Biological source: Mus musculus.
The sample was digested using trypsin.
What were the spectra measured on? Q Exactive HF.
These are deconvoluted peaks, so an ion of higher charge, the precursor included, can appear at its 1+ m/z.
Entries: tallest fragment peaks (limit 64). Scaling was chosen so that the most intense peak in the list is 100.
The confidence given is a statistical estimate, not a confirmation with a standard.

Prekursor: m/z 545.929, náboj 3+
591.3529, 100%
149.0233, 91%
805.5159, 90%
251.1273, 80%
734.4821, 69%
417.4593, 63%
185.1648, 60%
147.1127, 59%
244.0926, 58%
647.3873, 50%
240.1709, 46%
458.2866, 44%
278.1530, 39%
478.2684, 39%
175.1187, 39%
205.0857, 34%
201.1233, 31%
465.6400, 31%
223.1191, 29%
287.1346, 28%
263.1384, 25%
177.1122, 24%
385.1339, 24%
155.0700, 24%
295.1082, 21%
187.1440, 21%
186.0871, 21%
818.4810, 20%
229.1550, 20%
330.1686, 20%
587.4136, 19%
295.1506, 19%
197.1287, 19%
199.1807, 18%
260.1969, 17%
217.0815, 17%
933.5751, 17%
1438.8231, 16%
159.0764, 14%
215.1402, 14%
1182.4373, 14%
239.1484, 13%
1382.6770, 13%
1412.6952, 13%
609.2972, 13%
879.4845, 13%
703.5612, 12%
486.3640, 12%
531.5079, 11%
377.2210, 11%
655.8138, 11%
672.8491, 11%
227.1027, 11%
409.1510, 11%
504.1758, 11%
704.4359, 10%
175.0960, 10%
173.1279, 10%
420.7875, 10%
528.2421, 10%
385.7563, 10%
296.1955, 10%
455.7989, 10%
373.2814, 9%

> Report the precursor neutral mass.
1634.765 Da, from (m/z − 1.00728) × 3.

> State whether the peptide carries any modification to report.
No.

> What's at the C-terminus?
Lysine, i.e. K.

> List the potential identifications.
AGDMENAENILTVMK (0.99)

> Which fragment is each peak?
147.1127 = y1; 278.1530 = y2; 377.2210 = y3; 478.2684 = y4; 591.3529 = y5; 704.4359 = y6; 818.4810 = y7; 244.0926 = b3; 504.1758 = b5

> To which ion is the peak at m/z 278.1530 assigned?
Assignment for m/z 278.1530: y2, i.e. the last 2 residues (MK), charge 1+.

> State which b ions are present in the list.
b3 and b5.

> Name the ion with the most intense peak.
Assignment for m/z 591.3529: y5, i.e. the last 5 residues (LTVMK), charge 1+.